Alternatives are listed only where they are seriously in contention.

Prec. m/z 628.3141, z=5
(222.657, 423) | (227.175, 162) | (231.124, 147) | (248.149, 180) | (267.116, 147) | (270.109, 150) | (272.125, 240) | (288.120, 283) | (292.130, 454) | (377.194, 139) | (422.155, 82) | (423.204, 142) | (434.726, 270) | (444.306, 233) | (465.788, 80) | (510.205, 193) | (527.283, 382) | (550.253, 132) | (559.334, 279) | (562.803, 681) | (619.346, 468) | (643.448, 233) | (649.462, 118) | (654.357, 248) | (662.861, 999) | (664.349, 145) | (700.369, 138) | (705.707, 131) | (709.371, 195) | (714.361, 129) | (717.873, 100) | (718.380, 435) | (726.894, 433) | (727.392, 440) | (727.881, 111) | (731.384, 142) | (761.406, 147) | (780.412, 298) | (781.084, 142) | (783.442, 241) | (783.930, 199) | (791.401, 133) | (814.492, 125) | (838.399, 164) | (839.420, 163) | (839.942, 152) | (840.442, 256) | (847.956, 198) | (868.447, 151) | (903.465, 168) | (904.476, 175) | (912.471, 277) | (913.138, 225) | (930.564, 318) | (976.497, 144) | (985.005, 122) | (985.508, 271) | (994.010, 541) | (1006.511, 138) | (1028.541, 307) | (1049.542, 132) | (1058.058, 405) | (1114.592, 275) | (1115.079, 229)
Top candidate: AEAESMYQIKYEELQSLAGKHGDDLRR (0.99)
PTMs: none; Molecular formula: C134H213N39O46S; Calculated mass: 3136.5248 Da; Intensity explained: 66%; Bond coverage: 18 of 26; Protein match: Keratin, type II cytoskeletal 8 (KRT8, P05787); Residues: 276-302; Organism: Homo sapiens; Measured neutral mass: 3136.534 Da; Stretches of unproven order: A1-A3, S5-M6, Y7-Q8, G19-K20, G22-D23, L25-R27
Interpreted peaks:
222.657,y3 2+
270.109,int AES-H2O
272.125,b3
288.120,int AES
292.130,int YQ
434.726,y7 2+
444.306,y3
510.205,int SMYQ
527.283,y9 2+
550.253,int KYEE
559.334,y4
562.803,y10 2+
619.346,y11 2+
662.861,y12 2+
705.707,y18 3+
714.361,y6-NH3
718.380,y13-NH3 2+
726.894,y13 2+
727.392,y13 2+ isotope
731.384,y6
783.442,y14 2+
840.442,y21 3+
847.956,y15 2+
868.447,y7
903.465,y16-H2O 2+
912.471,y16 2+
913.138,y23 3+
985.005,y17-H2O 2+
985.508,y17-NH3 2+
994.010,y17 2+
1049.542,y18-NH3 2+
1058.058,y18 2+
1114.592,y19 2+

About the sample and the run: The sample comes from Homo sapiens. The sample: material: cultured colon cancer cells; method: Q Exactive LC-MS/MS. Enzymatic digestion was performed using trypsin. Fragmented by HCD.